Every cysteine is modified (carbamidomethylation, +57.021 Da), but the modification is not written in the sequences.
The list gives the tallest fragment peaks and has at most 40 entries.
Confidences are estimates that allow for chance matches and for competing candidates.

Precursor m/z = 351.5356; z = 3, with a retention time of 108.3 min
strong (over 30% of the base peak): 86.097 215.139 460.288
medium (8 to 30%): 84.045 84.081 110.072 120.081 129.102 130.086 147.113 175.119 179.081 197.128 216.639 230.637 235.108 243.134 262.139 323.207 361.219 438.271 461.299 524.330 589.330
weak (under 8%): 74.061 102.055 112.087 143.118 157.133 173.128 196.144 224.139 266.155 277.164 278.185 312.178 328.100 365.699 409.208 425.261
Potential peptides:
1. TWLVHQLR (confidence 40%)
Peak labels:
a1: 74.061
immonium Q-17: 84.045
immonium L/I: 86.097
immonium H: 110.072
immonium R-17: 112.087
y1: 175.119
y4^2: 277.164

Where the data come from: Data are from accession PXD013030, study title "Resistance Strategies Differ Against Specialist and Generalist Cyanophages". Conditions of this sample: organism: Synechococcus; treatment: cyanophage infection. Digestion protease: trypsin. MS2 spectra: HCD, acquired on Q Exactive.